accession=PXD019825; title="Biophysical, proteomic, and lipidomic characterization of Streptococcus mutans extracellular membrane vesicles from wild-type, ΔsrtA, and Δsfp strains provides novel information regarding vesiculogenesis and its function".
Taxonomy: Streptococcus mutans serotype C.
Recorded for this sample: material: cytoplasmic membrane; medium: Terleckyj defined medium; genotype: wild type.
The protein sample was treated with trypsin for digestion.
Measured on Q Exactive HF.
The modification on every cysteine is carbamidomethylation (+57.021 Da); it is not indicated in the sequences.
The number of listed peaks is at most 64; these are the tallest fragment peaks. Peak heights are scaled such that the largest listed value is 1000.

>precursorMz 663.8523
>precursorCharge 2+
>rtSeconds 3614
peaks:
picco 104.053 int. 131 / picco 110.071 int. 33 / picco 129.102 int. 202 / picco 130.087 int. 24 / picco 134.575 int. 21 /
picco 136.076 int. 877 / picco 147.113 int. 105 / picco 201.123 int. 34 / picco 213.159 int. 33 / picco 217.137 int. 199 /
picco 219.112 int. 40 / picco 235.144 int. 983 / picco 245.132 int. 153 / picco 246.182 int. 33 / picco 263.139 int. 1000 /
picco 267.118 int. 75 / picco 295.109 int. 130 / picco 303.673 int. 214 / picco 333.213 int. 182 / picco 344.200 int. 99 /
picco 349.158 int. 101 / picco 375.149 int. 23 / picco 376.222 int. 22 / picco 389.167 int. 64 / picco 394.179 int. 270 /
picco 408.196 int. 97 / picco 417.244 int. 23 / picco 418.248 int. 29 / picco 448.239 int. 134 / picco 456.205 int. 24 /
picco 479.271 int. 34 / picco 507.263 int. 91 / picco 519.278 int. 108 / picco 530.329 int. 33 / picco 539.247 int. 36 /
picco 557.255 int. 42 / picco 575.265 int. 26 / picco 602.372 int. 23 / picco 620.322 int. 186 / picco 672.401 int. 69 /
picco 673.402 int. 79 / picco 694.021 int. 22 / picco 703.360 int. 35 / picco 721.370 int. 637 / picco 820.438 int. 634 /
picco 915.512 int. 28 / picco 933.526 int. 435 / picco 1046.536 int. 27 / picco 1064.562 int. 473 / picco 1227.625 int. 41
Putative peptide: VYMLVTTADSVK (confident)
Monoisotopic mass: 1325.6901 Da
Precursor mass error: -0.0 ppm
Cleavages seen: 11 of 11
From protein: Phosphoribosylamine--glycine ligase (purD, A0AAX1K244)
Species: Streptococcus mutans
Order not shown by the fragments: none
Fragment matches:
147.113: y1
246.182: y2
333.213: y3
448.239: y4
519.278: y5
620.322: y6
721.370: y7
820.438: y8
933.526: y9
1064.562: y10
1227.625: y11
263.139: b2
394.179: b3
507.263: b4
129.102: y1-H2O
130.087: y1-NH3
703.360: y7-H2O
915.512: y9-H2O
235.144: a2
479.271: a4
201.123: internal VT
213.159: internal LV
217.137: internal ML-CO
245.132: internal ML
267.118: internal YM-CO
295.109: internal YM
344.200: internal MLV
375.149: internal TADS
389.167: internal TTAD
408.196: internal YML
104.053: M immonium
136.076: Y immonium